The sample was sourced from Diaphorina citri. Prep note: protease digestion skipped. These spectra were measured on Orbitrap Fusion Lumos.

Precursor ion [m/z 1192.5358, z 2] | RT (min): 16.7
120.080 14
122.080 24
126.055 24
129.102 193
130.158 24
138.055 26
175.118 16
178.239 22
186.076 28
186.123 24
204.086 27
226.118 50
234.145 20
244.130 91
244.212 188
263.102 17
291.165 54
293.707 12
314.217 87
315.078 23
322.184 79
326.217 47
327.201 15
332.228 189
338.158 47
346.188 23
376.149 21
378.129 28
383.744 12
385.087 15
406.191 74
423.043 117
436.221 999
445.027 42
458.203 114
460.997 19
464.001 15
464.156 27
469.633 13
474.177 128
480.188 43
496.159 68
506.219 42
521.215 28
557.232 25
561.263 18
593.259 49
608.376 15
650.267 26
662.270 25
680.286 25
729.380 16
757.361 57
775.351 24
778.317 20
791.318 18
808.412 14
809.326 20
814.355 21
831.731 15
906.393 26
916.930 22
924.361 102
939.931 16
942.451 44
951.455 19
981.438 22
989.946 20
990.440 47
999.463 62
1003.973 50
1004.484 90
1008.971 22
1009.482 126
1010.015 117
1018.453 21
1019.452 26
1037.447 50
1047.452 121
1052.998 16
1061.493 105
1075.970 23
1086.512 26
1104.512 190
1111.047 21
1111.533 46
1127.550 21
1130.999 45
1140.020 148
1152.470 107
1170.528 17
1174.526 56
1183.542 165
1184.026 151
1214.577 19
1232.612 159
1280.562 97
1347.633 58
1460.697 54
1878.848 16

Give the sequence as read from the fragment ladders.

Precursor m/z 1192.5358 at 2+ works out to 2383.057 Da neutral mass.

Series: y; read from: C-terminus; start: water plus a proton (19.018):
y2 234.145: +215.127 = a gap that may be K + S (this step gives no order)
y3 291.165: +57.020 = G
y4 406.191: +115.026 = D
y5 521.215: +115.024 = D
y6 650.267: +129.052 = E
y7 778.317: +128.050 = Q
y 1104.512: +326.195 = a gap that this step does not resolve
y 1232.612: +128.100 = K
y 1347.633: +115.021 = D
y 1460.697: +113.064 = L/I
y 1878.848: +418.151 = a gap that this step does not resolve
Last y -> MH+ (whole peptide): 505.22 = a gap that this step does not resolve

b ions read from the N-terminal end; the starting point is a proton (1.007):
b2 263.102: +262.095 = a gap that may be D + F, or M + M (this step gives no order)
b3 378.129: +115.027 = D
b4 506.219: +128.090 = K
b5 593.259: +87.040 = S
b6 680.286: +87.027 = S
b7 809.326: +129.040 = E
b8 924.361: +115.035 = D
b9 1037.447: +113.086 = L/I
b10 1152.470: +115.023 = D
b11 1280.562: +128.092 = K

Combined: <gap 262.095>DKSSEDLDK<gap 326.195>QEDDG<gap 215.127>. These steps give only the mass of each gap. I and L are not distinguished.

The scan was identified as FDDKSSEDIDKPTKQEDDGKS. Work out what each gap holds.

262.095 = FD (calculated 262.095)
326.195 = PTK (calculated 326.195)
215.127 = KS (calculated 215.127)
Its calculated mass is 2383.066 Da, and the precursor gives 2383.057.

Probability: 0.99
Assignments:
120.080  imm. F
234.145  y2
263.102  b2
291.165  y3
327.201  int. KPT
378.129  b3
406.191  y4
506.219  b4
521.215  y5
593.259  b5
650.267  y6
662.270  b6-H2O
680.286  b6
778.317  y7
791.318  b7-H2O
809.326  b7
924.361  b8
939.931  y17++
981.438  b17-NH3++
989.946  b17++
990.440  y9-NH3
1003.973  y18++
1037.447  b9
1047.452  b18++
1061.493  y19++
1075.970  b19++
1086.512  y10-H2O
1104.512  y10
1130.999  b20-H2O++
1140.020  b20++
1152.470  b10
1183.542  p-H2O++
1184.026  p-NH3++
1214.577  y11-H2O
1232.612  y11
1280.562  b11
1347.633  y12
1460.697  y13
1878.848  y17